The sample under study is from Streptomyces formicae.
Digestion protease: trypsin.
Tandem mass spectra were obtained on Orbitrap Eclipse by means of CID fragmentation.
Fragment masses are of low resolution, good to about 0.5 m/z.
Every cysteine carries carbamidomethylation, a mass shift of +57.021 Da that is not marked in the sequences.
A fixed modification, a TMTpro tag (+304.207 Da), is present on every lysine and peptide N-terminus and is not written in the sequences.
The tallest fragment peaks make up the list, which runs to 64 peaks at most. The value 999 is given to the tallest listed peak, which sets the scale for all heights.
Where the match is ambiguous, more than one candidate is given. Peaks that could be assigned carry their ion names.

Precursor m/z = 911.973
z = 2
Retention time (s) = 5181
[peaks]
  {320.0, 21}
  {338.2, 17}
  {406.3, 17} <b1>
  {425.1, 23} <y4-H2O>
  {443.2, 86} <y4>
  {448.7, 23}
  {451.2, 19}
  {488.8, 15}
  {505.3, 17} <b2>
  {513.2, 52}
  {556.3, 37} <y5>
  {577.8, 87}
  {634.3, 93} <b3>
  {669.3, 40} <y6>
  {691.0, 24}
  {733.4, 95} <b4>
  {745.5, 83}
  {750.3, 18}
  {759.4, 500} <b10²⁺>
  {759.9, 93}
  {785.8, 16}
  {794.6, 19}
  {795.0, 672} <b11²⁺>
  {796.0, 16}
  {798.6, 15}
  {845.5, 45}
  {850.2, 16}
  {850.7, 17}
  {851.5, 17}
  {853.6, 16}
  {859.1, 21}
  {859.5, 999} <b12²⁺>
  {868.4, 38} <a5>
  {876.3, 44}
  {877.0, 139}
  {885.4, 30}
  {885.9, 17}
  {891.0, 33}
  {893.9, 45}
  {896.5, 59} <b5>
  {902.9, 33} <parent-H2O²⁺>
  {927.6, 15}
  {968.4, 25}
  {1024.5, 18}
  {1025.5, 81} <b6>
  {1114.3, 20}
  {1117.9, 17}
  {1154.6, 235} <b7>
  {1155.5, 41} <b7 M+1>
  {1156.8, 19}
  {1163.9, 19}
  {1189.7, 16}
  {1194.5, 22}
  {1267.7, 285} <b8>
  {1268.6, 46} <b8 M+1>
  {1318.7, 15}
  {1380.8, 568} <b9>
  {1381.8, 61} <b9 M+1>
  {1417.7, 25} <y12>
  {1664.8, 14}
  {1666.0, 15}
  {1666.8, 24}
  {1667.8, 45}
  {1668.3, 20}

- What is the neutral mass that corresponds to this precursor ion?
  First m/z − 1.00728, then × 2: 1821.931 Da.

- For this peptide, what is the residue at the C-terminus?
  S, serine.

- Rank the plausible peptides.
  1) TVEVYEEILHAES (confident)

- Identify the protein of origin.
  D-inositol 3-phosphate glycosyltransferase (KY5_7367, A0A291QLR5), residues 392 to 404.